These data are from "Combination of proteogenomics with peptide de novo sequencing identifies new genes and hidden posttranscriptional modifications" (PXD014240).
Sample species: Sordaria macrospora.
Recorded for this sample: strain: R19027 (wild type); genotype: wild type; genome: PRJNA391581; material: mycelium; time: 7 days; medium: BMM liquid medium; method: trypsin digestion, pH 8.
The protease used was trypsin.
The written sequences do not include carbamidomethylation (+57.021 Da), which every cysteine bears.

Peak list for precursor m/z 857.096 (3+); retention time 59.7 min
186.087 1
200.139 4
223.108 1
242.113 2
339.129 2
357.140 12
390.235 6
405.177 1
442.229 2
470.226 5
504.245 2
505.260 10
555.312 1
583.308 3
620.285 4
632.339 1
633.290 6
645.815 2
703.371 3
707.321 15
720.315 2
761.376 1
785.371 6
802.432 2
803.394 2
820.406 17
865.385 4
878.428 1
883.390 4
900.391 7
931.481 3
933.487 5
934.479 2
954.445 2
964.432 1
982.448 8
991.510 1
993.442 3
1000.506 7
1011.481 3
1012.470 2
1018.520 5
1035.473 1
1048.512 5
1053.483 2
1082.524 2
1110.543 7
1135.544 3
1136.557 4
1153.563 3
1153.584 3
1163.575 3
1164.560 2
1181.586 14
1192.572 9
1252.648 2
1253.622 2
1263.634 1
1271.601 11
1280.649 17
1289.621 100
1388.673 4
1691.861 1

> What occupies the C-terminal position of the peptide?
Lysine, symbol K.

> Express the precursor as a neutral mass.
A neutral mass of 2568.266 Da follows from (m/z − 1.00728) × 3.

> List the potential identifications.
#1 VAKPGSYVESYVPGSDILSDN(deam)GSVK - 98%

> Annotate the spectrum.
390.235,y4
505.260,y5
620.285,y6
707.321,y7
820.406,y8
933.487,y9
1048.512,y10
1135.544,y11
1192.572,y12
1289.621,y13
1388.673,y14
703.371,b7
802.432,b8
931.481,b9
1018.520,b10
1181.586,b11
1280.649,b12
761.376,b15^2
1271.601,y13-H2O
1000.506,b10-H2O
1163.575,b11-H2O
1164.560,b11-NH3
1263.634,b12-NH3
1153.563,b23-H2O^2
1153.584,a11
1252.648,a12
200.139,int(AK)
242.113,int(PGS)
357.140,int(PGSD)
405.177,int(PGSY)
470.226,int(PGSDI)
504.245,int(PGSYV)
583.308,int(PGSDIL)
633.290,int(PGSYVE)
1136.557,y11 M+1